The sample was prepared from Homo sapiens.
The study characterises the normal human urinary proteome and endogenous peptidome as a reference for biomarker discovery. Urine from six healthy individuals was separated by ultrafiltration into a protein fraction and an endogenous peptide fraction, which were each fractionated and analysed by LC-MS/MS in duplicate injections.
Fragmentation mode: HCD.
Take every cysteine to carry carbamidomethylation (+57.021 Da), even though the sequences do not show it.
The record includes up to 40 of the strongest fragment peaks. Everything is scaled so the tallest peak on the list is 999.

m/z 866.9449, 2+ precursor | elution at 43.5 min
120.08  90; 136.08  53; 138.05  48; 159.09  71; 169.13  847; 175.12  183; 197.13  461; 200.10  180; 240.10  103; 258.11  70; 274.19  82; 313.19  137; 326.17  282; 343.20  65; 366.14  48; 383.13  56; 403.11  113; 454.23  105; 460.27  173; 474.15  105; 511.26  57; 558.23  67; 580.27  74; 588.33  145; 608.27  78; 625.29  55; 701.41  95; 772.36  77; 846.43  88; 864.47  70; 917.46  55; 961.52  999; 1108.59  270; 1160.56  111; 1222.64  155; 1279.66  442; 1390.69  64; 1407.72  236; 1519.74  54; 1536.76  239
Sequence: PVEQGNFPYLQWVR
Confidence: very high, 99%
Alternative assignments: none close
PTMs: none; Monoisotopic mass: 1731.8733 Da; Error: +1.1 ppm; Bond coverage: 12 of 13; Taxon: Homo sapiens; Precursor neutral mass: 1731.875 Da
Fragment annotation: {"961.52": "y7", "169.13": "a2", "197.13": "b2", "1279.66": "y10", "326.17": "b3", "1108.59": "y8", "1536.76": "y12", "1407.72": "y11", "175.12": "y1", "460.27": "y3", "1222.64": "y9", "588.33": "y4", "454.23": "b4", "240.10": "int. EQ-H2O", "701.41": "y5", "120.08": "Imm-F", "274.19": "y2", "608.27": "b6-NH3", "772.36": "b7", "159.09": "Imm-W", "864.47": "y6", "258.11": "int. EQ", "1390.69": "y11-NH3", "625.29": "b6", "1519.74": "y12-NH3", "136.08": "Imm-Y"}